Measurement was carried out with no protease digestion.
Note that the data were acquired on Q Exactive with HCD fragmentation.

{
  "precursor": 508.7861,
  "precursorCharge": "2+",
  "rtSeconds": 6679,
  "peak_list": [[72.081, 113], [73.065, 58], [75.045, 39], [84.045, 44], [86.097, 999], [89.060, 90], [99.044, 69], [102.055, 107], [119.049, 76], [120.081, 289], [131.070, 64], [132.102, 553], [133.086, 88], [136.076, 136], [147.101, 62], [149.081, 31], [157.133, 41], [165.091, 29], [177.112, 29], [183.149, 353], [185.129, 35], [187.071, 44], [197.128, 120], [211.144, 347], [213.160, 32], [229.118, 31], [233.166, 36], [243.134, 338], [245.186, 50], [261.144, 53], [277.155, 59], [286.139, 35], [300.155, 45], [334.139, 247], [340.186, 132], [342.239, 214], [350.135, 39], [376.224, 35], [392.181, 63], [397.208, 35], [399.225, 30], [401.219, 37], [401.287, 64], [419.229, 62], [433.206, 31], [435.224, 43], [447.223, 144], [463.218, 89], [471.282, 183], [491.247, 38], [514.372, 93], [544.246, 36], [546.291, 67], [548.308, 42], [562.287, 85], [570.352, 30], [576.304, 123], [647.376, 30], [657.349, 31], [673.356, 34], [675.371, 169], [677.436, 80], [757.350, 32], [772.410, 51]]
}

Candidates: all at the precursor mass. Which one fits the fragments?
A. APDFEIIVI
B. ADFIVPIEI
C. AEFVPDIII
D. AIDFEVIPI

Answer B: ADFIVPIEI.

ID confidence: very high, 99%
Annotated peaks: 72.081 = Imm-V; 84.045 = Imm-E-H2O; 86.097 = Imm-L/I; 102.055 = Imm-E; 120.081 = Imm-F; 132.102 = y1; 183.149 = PI-CO internal; 187.071 = b2; 197.128 = VP internal; 211.144 = PI internal; 213.160 = IV internal; 243.134 = y2-H2O; 261.144 = y2; 334.139 = b3; 340.186 = PIE internal; 419.229 = a4; 447.223 = b4; 471.282 = y4; 546.291 = b5; 570.352 = y5